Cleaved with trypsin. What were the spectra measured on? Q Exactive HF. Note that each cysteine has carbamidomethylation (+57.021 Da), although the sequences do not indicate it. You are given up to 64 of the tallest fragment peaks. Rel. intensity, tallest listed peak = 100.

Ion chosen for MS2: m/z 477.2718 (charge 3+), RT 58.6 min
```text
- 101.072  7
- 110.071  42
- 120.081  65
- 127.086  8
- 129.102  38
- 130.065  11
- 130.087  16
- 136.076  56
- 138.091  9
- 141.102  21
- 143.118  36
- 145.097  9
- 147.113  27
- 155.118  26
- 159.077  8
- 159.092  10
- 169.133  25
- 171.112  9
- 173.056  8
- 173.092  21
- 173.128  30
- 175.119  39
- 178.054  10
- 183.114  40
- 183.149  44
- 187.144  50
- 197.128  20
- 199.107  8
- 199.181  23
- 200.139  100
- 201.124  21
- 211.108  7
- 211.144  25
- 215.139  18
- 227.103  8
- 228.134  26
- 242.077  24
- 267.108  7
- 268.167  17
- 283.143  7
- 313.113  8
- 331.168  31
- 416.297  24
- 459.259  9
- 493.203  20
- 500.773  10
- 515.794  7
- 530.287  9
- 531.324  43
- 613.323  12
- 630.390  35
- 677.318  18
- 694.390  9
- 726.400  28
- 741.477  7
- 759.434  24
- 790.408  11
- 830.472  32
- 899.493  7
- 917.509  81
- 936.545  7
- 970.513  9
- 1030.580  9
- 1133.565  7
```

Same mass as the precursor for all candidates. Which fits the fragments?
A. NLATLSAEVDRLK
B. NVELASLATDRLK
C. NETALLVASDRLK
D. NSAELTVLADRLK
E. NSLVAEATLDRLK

A; NLATLSAEVDRLK.

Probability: 0.99
Interpreted peaks: 129.102 y1-H2O | 130.087 y1-NH3 | 147.113 y1 | 200.139 a2 | 211.108 b2-NH3 | 228.134 b2 | 416.297 y3 | 459.259 y8(2+) | 515.794 y9(2+) | 531.324 y4 | 630.390 y5 | 759.434 y6 | 830.472 y7 | 899.493 b9 | 917.509 y8 | 1030.580 y9